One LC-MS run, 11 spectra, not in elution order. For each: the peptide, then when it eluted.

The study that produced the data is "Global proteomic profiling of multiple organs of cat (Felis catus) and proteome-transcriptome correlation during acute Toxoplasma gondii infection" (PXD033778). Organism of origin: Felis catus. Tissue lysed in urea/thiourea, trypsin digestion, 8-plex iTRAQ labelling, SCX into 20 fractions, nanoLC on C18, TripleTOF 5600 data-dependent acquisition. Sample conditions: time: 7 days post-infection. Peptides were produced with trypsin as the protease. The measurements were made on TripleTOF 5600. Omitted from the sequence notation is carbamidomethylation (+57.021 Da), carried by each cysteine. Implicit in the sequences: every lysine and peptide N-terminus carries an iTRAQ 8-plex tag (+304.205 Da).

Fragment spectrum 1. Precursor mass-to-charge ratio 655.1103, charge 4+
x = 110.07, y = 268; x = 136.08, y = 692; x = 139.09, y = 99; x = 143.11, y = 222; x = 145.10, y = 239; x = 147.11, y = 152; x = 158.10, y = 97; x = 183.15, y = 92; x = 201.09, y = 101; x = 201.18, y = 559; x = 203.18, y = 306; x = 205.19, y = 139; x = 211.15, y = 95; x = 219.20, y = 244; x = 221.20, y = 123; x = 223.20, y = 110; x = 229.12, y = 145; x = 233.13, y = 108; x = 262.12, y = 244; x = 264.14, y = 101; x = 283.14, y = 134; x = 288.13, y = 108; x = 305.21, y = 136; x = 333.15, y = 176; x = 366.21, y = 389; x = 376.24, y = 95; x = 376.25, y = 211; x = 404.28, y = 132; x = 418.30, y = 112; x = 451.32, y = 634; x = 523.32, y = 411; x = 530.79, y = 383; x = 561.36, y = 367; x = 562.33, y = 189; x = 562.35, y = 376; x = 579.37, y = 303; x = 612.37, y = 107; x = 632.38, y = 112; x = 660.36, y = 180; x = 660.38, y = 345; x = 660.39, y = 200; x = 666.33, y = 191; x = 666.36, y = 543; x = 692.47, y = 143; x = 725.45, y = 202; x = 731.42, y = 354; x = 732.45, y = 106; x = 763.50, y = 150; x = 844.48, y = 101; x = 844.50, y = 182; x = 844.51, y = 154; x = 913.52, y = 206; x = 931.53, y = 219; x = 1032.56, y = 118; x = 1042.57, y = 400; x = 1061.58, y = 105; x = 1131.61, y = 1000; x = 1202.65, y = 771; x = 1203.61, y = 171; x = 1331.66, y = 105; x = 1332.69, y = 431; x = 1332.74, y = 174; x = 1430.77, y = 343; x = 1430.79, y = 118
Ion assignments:
y1 +K 451.32
y2 +Q 579.37
y3 +I 692.47
y4 +A 763.50
b1 +A 376.25
b2 +F 523.32
b3 +H 660.38
b4 +A 731.42
b4^2+ 366.21
b5 +L 844.50
b6 +S 931.53
b7^2+ +E 530.79
b8 +A 1131.61
b9 +A 1202.65
b10^2+ +E 666.36
b11 +V 1430.77
y2-18 561.36
y2-17 562.35
b6-18 913.52
b7-18 1042.57
a3 632.38
int EV 229.12
int FN 262.12
int FNA 333.15
immonium H 110.07
immonium Y 136.08
Assignment: AFHALSEAAEVYFNAIQK, probability 0.99
Recorded at 43.9 min

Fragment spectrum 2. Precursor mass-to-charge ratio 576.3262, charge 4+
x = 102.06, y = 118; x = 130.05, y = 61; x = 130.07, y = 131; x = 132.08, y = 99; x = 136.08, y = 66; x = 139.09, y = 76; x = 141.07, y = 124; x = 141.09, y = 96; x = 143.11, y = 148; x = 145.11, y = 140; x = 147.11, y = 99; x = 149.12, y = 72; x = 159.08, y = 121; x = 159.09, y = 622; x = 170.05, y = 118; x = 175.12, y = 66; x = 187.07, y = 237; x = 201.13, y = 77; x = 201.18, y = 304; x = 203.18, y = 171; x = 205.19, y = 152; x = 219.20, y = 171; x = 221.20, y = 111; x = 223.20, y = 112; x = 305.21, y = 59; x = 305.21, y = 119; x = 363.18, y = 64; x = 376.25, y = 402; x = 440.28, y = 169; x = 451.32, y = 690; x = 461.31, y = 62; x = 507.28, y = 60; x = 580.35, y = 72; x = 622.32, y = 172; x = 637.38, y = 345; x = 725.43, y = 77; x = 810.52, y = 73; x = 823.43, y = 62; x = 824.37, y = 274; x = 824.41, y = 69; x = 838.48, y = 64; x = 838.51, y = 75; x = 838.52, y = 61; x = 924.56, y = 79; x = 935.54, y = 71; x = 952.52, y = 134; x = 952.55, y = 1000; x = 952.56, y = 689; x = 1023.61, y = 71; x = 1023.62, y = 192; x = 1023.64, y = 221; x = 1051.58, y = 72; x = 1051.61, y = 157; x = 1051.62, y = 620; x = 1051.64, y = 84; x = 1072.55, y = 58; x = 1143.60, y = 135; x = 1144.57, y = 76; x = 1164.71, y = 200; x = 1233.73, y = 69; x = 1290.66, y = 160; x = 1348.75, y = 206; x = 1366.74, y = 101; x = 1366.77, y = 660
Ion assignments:
y1 +K 451.32
y3 +GE 637.38
b1 +R 461.31
b3 +YT 725.43
b4 +L 838.51
b5 +N 952.55
b6 +V 1051.62
b7 +L 1164.71
b9 +SD 1366.77
b5-17 935.54
b8-18 1233.73
b9-18 1348.75
a4 810.52
a5 924.56
a6 1023.62
immonium E 102.06
immonium Y 136.08
intact tag 305.21
Assignment: RYTLNVLSDLGEGEK, probability 0.99
Recorded at 32.5 min

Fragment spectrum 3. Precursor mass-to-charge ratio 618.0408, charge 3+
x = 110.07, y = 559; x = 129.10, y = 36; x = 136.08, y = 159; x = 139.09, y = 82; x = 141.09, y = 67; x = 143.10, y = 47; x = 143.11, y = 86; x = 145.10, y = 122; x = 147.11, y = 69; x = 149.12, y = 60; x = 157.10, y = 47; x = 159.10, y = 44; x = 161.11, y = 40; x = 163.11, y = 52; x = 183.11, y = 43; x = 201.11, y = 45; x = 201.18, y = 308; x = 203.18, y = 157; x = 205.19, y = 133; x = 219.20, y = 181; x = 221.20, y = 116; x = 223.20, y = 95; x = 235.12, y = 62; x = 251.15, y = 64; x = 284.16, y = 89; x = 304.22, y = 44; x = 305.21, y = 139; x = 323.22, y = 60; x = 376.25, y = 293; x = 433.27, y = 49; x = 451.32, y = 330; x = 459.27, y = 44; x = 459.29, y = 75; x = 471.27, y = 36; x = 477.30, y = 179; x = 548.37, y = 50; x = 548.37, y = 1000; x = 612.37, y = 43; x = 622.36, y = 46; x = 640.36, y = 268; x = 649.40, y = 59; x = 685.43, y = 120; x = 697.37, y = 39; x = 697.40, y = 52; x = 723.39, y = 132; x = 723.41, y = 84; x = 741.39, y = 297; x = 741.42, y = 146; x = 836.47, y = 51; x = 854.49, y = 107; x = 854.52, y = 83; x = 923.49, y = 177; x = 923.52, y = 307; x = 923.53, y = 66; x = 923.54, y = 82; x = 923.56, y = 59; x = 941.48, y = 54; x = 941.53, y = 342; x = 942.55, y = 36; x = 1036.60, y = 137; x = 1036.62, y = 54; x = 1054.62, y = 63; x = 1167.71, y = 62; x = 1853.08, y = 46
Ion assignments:
y1 +K 451.32
y2 +P 548.37
y3 +H 685.43
b1 +A 376.25
b2 +T 477.30
b3 +Y 640.36
b4 +T 741.42
b5 +I 854.49
b6 +S 941.53
b7 +I 1054.62
b8 +I 1167.71
b2-18 459.29
b3-18 622.36
b4-18 723.39
b5-18 836.47
b6-18 923.52
b7-18 1036.60
precursor-17^3+ 612.37
int HP 235.12
int IH 251.15
immonium H 110.07
immonium Y 136.08
intact tag 305.21
Assignment: ATYTISIIHPK, probability 0.99
Recorded at 26.8 min

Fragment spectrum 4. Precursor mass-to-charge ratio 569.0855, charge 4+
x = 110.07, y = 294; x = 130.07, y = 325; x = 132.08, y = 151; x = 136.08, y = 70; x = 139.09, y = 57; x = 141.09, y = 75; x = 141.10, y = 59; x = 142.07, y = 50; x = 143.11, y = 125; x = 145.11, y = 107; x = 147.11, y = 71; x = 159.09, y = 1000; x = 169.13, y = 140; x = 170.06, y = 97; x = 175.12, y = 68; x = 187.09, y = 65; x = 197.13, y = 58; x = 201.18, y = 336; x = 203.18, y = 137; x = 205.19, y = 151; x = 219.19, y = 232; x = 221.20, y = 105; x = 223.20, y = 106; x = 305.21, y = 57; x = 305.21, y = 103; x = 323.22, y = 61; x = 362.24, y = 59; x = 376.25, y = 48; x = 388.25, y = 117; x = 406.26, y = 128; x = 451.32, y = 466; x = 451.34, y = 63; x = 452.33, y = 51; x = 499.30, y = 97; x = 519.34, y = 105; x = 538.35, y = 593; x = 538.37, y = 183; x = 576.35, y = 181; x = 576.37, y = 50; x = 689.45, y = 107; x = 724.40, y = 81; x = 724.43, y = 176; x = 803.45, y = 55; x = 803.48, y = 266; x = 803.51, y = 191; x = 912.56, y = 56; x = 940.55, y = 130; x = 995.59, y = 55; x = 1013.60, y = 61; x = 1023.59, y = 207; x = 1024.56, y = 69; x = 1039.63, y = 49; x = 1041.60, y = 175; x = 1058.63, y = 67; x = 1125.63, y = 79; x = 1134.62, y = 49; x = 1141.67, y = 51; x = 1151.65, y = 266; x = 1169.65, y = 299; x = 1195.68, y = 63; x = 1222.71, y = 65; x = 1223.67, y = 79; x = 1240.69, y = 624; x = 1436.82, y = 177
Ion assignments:
y1 +K 451.32
y2 +S 538.35
y3 +W 724.43
b1 +T 406.26
b2 +I 519.34
b3 +G 576.37
b4 +I 689.45
b5 +N 803.48
b6 +H 940.55
b7 +T 1041.60
b8 +Q 1169.65
b9 +A 1240.69
b11 +PV 1436.82
b7-18 1023.59
b7-17 1024.56
b8-18 1151.65
b9-18 1222.71
b9-17 1223.67
a6 912.56
a7 1013.60
a8 1141.67
int PV-28 169.13
int PV 197.13
immonium H 110.07
immonium W 159.09
intact tag 305.21
Assignment: TIGINHTQAPVLWSK, probability 0.99
Recorded at 27.9 min

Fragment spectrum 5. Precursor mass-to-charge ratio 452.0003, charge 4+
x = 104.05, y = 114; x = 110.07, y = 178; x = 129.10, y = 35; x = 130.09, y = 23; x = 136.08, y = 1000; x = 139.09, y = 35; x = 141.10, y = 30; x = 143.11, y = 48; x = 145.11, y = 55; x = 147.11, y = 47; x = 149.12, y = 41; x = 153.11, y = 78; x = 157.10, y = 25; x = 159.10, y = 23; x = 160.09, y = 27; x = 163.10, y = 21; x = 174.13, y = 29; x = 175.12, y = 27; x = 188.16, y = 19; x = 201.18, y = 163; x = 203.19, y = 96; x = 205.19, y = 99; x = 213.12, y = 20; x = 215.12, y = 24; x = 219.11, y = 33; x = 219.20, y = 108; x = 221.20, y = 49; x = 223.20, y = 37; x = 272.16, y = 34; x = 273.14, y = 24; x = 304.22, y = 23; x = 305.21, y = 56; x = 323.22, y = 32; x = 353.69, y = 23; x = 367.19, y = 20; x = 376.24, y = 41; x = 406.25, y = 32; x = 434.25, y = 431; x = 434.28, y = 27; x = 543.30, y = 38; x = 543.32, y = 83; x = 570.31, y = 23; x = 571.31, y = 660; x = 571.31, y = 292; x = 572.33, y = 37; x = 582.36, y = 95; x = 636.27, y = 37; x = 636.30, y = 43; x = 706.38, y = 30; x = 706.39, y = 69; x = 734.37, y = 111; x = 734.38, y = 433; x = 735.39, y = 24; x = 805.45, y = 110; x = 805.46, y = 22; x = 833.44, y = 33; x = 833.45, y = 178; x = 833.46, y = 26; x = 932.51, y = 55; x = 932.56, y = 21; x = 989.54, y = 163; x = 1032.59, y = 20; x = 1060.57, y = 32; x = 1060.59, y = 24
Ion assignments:
y2 +MK 582.36
b1 +E 434.25
b2 +H 571.31
b3 +Y 734.38
b4 +V 833.45
b5 +V 932.51
b6 +G 989.54
b7 +A 1060.57
a1 406.25
a2 543.32
a3 706.38
a4 805.45
int VG-28 129.10
int VG 157.10
immonium M 104.05
immonium H 110.07
immonium Y 136.08
intact tag 305.21
Assignment: EHYVVGAYMK, probability 0.99
Recorded at 23.2 min

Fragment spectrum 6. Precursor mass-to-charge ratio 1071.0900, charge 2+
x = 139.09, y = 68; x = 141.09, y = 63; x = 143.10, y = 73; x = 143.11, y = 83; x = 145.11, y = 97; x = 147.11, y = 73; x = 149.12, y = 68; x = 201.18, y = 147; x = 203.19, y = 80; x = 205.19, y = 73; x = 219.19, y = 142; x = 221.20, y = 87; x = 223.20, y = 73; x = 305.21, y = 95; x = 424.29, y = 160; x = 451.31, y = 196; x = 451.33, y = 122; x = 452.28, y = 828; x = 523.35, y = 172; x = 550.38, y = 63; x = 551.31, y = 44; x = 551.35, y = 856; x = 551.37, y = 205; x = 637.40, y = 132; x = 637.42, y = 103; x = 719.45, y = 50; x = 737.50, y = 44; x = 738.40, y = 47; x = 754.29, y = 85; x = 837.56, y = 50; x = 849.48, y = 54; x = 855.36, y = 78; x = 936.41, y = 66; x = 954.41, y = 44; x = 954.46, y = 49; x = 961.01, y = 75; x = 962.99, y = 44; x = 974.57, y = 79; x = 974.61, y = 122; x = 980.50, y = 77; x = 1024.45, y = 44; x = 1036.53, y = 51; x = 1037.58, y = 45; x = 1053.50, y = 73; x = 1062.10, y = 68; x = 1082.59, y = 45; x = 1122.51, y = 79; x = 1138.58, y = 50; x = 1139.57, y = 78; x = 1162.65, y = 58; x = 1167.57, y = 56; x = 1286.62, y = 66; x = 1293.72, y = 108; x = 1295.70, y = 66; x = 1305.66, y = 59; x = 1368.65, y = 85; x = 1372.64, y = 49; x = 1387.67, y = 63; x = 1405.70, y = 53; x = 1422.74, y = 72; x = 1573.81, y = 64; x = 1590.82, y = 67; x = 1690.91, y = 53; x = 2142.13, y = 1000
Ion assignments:
y1 +K 451.31
y2 +V 550.38
y3 +S 637.42
y6 +HTV 974.61
y8 +GM 1162.65
y9 +M 1293.72
y10 +E 1422.74
y12 +PA 1590.82
b1 +F 452.28
b2 +V 551.35
b4 +PA 719.45
b7 +EMG 1036.53
b8 +M 1167.57
b10 +HT 1405.70
y11-18^2+ 738.40
b9-18 1286.62
b10-18 1387.67
b12-18 1573.81
a1 424.29
a2 523.35
precursor-18^2+ 1062.10
intact tag 305.21
Assignment: FVPAEMGMHTVSVK, probability 0.99
Recorded at 29.0 min

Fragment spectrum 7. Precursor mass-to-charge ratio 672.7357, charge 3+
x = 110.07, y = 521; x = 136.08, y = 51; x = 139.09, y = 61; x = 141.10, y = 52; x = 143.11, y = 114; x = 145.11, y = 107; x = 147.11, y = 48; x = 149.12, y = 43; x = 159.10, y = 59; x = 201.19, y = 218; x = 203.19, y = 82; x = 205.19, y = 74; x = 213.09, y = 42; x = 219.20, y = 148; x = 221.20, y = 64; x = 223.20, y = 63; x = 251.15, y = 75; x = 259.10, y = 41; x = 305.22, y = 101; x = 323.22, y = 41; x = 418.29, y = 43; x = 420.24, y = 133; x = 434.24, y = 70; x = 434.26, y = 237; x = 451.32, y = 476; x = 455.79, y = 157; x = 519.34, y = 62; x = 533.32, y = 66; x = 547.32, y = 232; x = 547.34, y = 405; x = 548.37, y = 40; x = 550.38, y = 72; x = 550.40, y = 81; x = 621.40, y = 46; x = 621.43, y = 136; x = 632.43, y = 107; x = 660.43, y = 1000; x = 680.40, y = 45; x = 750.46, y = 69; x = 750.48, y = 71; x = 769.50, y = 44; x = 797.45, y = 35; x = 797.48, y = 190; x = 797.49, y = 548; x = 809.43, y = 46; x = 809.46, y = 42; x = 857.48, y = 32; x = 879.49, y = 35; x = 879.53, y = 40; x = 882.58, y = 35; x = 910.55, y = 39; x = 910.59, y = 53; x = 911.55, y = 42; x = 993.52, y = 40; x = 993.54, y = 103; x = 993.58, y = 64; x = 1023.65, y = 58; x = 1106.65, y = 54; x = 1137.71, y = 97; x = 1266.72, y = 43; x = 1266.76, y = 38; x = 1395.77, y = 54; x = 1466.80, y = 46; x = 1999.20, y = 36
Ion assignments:
y1 +K 451.32
y2 +V 550.38
y3 +A 621.43
y4 +E 750.46
y6 +NE 993.54
y7 +L 1106.65
b1 +E 434.26
b2 +L 547.34
b3 +L 660.43
b4 +H 797.48
b5 +L 910.55
b5^2+ 455.79
b6 +L 1023.65
b7 +N 1137.71
b8 +E 1266.76
b9 +E 1395.77
b10 +A 1466.80
a2 519.34
a3 632.43
int LH 251.15
immonium H 110.07
intact tag 305.22
b5 isotope 911.55
Assignment: ELLHLLNEEAVK, probability 0.99
Recorded at 34.9 min

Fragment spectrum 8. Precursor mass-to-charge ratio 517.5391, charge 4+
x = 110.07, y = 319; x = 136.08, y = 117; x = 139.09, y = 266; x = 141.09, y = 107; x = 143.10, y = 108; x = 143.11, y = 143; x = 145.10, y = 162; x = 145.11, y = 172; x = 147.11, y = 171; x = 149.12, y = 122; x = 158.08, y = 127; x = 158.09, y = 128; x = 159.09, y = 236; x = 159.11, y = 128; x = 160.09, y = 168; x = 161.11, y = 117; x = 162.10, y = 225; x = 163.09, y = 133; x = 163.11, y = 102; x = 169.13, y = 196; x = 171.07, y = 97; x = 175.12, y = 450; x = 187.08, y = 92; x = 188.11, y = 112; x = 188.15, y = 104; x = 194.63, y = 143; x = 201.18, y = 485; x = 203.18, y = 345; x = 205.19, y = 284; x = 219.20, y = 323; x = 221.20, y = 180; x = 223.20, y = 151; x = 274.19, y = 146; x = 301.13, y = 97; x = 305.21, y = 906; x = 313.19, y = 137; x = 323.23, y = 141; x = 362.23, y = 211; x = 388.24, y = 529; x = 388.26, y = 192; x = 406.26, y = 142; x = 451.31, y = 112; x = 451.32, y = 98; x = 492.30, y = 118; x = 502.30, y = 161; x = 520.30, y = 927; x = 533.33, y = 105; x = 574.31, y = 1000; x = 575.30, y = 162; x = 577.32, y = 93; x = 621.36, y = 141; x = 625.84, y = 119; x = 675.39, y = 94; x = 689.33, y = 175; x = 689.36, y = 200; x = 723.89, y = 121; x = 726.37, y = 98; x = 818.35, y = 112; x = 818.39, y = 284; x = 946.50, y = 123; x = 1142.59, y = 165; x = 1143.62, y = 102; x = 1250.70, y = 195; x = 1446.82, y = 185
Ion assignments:
y1 +R 175.12
y2 +V 274.19
y4 +WN 574.31
y5 +D 689.33
y6 +E 818.39
y7 +K 1250.70
y7^2+ 625.84
y8^2+ +V 675.39
y9 +P 1446.82
y9^2+ 723.89
b1 +T 406.26
b2 +N 520.30
b3 +T 621.36
y1-17 158.09
b2-18 502.30
a2 492.30
immonium W 159.09
Assignment: TNTPVKEDWNVR, probability 0.99
Recorded at 21.9 min

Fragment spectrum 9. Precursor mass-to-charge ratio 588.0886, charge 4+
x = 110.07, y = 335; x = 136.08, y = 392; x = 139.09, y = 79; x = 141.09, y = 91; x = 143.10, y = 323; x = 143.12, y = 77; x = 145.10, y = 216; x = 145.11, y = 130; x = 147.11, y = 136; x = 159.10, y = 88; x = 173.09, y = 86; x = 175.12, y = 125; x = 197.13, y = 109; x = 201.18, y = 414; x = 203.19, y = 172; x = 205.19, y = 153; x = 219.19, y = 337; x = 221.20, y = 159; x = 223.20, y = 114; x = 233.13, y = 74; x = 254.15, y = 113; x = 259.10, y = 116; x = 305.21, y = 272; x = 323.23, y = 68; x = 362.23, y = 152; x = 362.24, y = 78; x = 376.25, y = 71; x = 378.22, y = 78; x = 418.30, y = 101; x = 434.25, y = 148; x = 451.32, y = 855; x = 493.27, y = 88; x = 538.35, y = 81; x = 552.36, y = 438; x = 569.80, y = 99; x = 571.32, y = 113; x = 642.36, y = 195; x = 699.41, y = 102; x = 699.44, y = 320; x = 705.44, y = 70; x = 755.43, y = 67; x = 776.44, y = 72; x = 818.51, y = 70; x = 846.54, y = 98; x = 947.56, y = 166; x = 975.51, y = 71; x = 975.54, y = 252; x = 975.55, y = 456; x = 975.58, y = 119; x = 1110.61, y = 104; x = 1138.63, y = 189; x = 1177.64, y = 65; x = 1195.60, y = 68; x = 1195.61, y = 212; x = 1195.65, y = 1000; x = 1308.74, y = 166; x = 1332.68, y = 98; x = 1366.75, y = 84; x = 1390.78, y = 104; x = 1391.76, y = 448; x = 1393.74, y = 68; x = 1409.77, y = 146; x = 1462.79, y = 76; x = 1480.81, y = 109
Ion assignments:
y1 +K 451.32
y2 +T 552.36
y3 +F 699.44
b6 975.55
b7 +Y 1138.63
b7^2+ 569.80
b8 +G 1195.65
b9 +L 1308.74
b10 +T 1409.77
b11 +A 1480.81
b12^2+ +A 776.44
b8-18 1177.64
b10-18 1391.76
b11-18 1462.79
a6 947.56
int TA 173.09
immonium Y 136.08
intact tag 305.21
Assignment: RANSLEYGLTAAVFTK, probability 0.99
Recorded at 32.3 min

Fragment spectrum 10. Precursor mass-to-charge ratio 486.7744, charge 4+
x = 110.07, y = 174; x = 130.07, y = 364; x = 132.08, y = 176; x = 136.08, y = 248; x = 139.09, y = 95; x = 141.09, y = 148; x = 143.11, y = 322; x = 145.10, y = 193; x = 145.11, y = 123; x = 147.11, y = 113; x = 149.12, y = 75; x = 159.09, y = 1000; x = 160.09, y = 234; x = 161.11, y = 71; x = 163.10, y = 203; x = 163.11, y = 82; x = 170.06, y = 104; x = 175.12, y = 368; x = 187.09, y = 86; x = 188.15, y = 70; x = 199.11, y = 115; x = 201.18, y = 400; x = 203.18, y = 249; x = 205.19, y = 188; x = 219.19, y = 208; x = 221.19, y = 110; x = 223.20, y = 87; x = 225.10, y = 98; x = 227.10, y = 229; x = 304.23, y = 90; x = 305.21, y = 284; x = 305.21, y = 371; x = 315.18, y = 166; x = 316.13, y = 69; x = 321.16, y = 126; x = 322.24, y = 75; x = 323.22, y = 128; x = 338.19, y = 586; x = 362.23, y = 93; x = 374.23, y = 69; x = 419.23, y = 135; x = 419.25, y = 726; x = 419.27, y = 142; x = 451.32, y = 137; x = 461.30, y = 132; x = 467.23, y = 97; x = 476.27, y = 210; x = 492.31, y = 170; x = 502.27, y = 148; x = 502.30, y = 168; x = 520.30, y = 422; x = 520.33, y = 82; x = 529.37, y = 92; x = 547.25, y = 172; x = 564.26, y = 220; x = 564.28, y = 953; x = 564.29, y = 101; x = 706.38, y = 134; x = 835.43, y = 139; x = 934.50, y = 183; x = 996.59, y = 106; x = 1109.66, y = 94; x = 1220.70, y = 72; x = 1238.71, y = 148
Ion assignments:
y1 +R 175.12
y2 +Y 338.19
y3 +E 467.23
y4 +P 564.28
y5 +K 996.59
y6 +L 1109.66
y7 +E 1238.71
b1 +N 419.25
b2 +T 520.30
b3 +W 706.38
b4 +E 835.43
y2-17 321.16
y4-17 547.25
y7-18 1220.70
b2-18 502.30
a2 492.31
int PE-28 199.11
int PE 227.10
int WE 316.13
immonium Y 136.08
immonium W 159.09
intact tag 305.21
Assignment: NTWELKPEYR, probability 0.99
Recorded at 24.1 min

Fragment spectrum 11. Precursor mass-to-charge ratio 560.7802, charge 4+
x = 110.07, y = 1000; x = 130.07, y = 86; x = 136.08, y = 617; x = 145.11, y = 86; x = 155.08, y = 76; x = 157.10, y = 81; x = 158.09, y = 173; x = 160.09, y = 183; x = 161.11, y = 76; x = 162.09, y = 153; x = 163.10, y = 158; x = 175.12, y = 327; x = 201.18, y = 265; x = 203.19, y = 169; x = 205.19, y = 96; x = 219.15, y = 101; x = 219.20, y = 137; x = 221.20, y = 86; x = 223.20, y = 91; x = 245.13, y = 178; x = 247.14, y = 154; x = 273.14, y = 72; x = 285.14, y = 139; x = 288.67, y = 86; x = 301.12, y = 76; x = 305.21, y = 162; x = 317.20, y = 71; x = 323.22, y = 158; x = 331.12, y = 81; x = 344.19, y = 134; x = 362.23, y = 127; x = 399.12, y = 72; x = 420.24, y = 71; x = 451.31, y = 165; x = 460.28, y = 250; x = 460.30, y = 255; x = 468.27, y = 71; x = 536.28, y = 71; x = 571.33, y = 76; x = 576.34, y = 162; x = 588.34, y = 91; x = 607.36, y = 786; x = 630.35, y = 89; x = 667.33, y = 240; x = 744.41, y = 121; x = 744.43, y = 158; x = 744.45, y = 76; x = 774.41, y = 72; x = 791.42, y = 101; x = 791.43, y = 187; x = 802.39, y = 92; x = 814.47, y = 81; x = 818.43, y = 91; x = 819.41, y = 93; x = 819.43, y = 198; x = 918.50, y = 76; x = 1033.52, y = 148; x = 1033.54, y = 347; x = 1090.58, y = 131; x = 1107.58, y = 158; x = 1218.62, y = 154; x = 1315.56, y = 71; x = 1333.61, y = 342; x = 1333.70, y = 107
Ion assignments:
y1 +R 175.12
y4 +VVS 460.28
y5 +F 607.36
y6 +H 744.41
b2 +RD 576.34
b2^2+ 288.67
b4 +NE 819.43
b5 +V 918.50
b6 +D 1033.52
b8 +GQ 1218.62
b9 +D 1333.61
b9^2+ 667.33
y1-17 158.09
y2-17 245.13
y3-17 344.19
b4-17 802.39
a4 791.43
int FV 247.14
immonium H 110.07
immonium Y 136.08
intact tag 305.21
Assignment: RDNEVDGQDYHFVVSR, probability 0.99
Recorded at 21.9 min